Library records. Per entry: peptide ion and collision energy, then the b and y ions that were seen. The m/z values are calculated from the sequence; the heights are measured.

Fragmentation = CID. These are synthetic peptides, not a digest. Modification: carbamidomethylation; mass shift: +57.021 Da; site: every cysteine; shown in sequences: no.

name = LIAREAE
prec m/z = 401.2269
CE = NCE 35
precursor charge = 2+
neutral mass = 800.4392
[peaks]
[575.278,100] <y5+>;
[227.175,29] <b2+>;
[654.393,12] <b6+>;
[148.060,5] <y1+>;
[688.362,4] <y6+>;
[504.241,3] <y4+>;
[298.213,2] <b3+>;
[327.700,2] <b6++>;
[583.356,2] <b5+>;
[219.098,1] <y2+>;
[344.685,1] <y6++>;
[454.314,1] <b4+>
$$$$

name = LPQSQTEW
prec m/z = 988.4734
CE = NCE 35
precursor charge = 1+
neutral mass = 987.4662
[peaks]
[784.384,100] <b7+>;
[875.389,47] <y7+>;
[554.293,39] <b5+>;
[655.341,32] <b6+>;
[339.203,10] <b3+>;
[778.337,10] <y6+>;
[426.235,7] <b4+>;
[650.278,6] <y5+>;
[435.187,4] <y3+>;
[563.246,3] <y4+>;
[334.140,1] <y2+>
$$$$

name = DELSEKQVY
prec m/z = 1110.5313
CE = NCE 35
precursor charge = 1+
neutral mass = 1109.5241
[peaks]
[929.457,100] <b8+>;
[830.389,51] <b7+>;
[995.504,13] <y8+>;
[537.303,8] <y4+>;
[702.330,8] <b6+>;
[866.462,8] <y7+>;
[574.235,7] <b5+>;
[753.378,5] <y6+>;
[666.346,4] <y5+>;
[358.161,3] <b3+>;
[445.193,2] <b4+>
$$$$

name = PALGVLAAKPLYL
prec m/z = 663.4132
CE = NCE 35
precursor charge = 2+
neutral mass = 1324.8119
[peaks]
[888.555,100] <y8+>;
[775.471,80] <y7+>;
[551.355,65] <b6+>;
[693.429,62] <b8+>;
[704.434,58] <y6+>;
[438.271,56] <b5+>;
[622.392,56] <b7+>;
[505.302,51] <y4+>;
[821.524,47] <b9+>;
[597.866,38] <b12++>;
[633.397,38] <y5+>;
[1031.661,31] <b11+>;
[1044.645,20] <y10+>;
[295.165,16] <y2+>;
[339.203,14] <b4+>;
[1157.729,14] <y11+>;
[282.181,11] <b3+>;
[987.624,11] <y9+>;
[614.887,8] <y12++>;
[1194.724,8] <b12+>;
[411.266,4] <b9++>;
[579.368,2] <y11++>;
[918.577,2] <b10+>;
[516.334,1] <b11++>
$$$$

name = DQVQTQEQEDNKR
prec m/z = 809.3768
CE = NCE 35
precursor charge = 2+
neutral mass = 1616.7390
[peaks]
[1147.534,100] <y9+>;
[751.863,64] <y12++>;
[789.385,63] <y6+>;
[687.834,58] <y11++>;
[918.428,45] <y7+>;
[417.257,41] <y3+>;
[1275.592,39] <y10+>;
[1046.486,34] <y8+>;
[638.300,29] <y10++>;
[661.326,28] <y5+>;
[244.093,26] <b2+>;
[532.284,25] <y4+>;
[343.161,14] <b3+>;
[1086.470,11] <b9+>;
[1201.497,11] <b10+>;
[829.369,10] <b7+>;
[572.267,9] <b5+>;
[1374.661,9] <y11+>;
[574.271,7] <y9++>;
[957.427,5] <b8+>;
[471.220,4] <b4+>;
[303.214,3] <y2+>;
[395.196,2] <y6++>;
[459.717,1] <y7++>;
[523.747,1] <y8++>;
[700.326,1] <b6+>;
[1443.635,1] <b12+>
$$$$

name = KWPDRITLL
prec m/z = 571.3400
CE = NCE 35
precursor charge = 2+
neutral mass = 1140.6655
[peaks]
[827.499,100] <y7+>;
[1013.578,23] <y8+>;
[507.293,18] <y8++>;
[505.793,13] <b8++>;
[315.182,9] <b2+>;
[615.419,5] <y5+>;
[527.261,4] <b4+>;
[449.251,3] <b7++>;
[245.186,2] <y2+>;
[412.234,2] <b3+>;
[730.446,1] <y6+>
$$$$

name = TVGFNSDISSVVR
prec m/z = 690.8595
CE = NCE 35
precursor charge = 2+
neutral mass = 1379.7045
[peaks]
[1180.596,100] <y11+>;
[976.506,60] <y9+>;
[547.320,43] <y5+>;
[862.463,40] <y8+>;
[590.801,30] <y11++>;
[660.404,22] <y6+>;
[775.431,22] <y7+>;
[460.288,16] <y4+>;
[1123.574,11] <y10+>;
[405.213,8] <b4+>;
[721.315,8] <b7+>;
[274.187,7] <y2+>;
[519.256,7] <b5+>;
[640.336,7] <y12++>;
[834.399,7] <b8+>;
[373.256,6] <y3+>;
[488.757,5] <y9++>;
[562.291,5] <y10++>;
[201.123,4] <b2+>;
[258.145,4] <b3+>;
[921.431,4] <b9+>;
[1206.600,3] <b12+>;
[606.288,2] <b6+>;
[1107.532,2] <b11+>;
[431.735,1] <y8++>;
[1008.463,1] <b10+>
$$$$

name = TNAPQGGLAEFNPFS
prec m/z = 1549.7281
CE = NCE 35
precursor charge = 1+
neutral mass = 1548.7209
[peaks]
[1263.600,100] <y12+>;
[1200.564,63] <b12+>;
[1334.638,39] <y13+>;
[1444.686,25] <b14+>;
[1086.521,20] <b11+>;
[1166.548,15] <y11+>;
[939.453,12] <b10+>;
[1038.489,11] <y10+>;
[811.362,6] <y7+>;
[739.373,5] <b8+>;
[810.410,5] <b9+>;
[981.468,4] <y9+>;
[1297.617,4] <b13+>;
[924.446,2] <y8+>;
[611.282,1] <y5+>;
[740.325,1] <y6+>;
[1448.680,1] <y14+>
$$$$

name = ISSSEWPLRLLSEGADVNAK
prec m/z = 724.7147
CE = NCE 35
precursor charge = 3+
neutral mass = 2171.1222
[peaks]
[741.917,100] <y14++>;
[986.510,94] <y18++>;
[834.957,92] <y15++>;
[890.421,79] <y9+>;
[674.347,58] <y7+>;
[1030.026,36] <y19++>;
[585.319,30] <b10++>;
[641.861,30] <b11++>;
[803.389,23] <y8+>;
[899.478,22] <y16++>;
[942.994,21] <y17++>;
[749.899,17] <b13++>;
[617.325,16] <y6+>;
[690.309,16] <b6+>;
[900.446,16] <b8+>;
[685.377,15] <b12++>;
[778.409,15] <b14++>;
[546.288,12] <y5+>;
[693.391,11] <y13++>;
[977.997,10] <b18++>;
[431.261,9] <y4+>;
[504.230,9] <b5+>;
[528.777,9] <b9++>;
[871.441,9] <b16++>;
[1003.505,9] <y10+>;
[1169.631,8] <b10+>;
[636.849,7] <y12++>;
[813.928,6] <b15++>;
[1013.516,6] <b19++>;
[332.193,5] <y3+>;
[558.798,5] <y11++>;
[1116.589,5] <y11+>;
[1282.715,5] <b11+>;
[445.714,4] <y9++>;
[920.976,4] <b17++>;
[502.256,3] <y10++>;
[1056.547,3] <b9+>;
[787.362,2] <b7+>;
[375.187,1] <b4+>
$$$$

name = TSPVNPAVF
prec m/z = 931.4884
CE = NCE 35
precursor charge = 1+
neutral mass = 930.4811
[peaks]
[766.409,100] <b8+>;
[743.409,36] <y7+>;
[433.245,14] <y4+>;
[667.341,6] <b7+>;
[547.287,5] <y5+>;
[499.251,4] <b5+>;
[596.304,2] <b6+>
$$$$

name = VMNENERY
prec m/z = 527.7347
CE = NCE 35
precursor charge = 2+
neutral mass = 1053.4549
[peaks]
[824.353,100] <y6+>;
[231.116,20] <b2+>;
[581.268,19] <y4+>;
[478.201,17] <y7++>;
[710.310,14] <y5+>;
[412.680,13] <y6++>;
[437.198,10] <b7++>;
[338.182,7] <y2+>;
[467.225,7] <y3+>;
[474.202,7] <b4+>;
[955.394,6] <y7+>;
[345.159,5] <b3+>;
[873.388,5] <b7+>;
[182.081,3] <y1+>;
[588.245,2] <b5+>;
[717.287,2] <b6+>
$$$$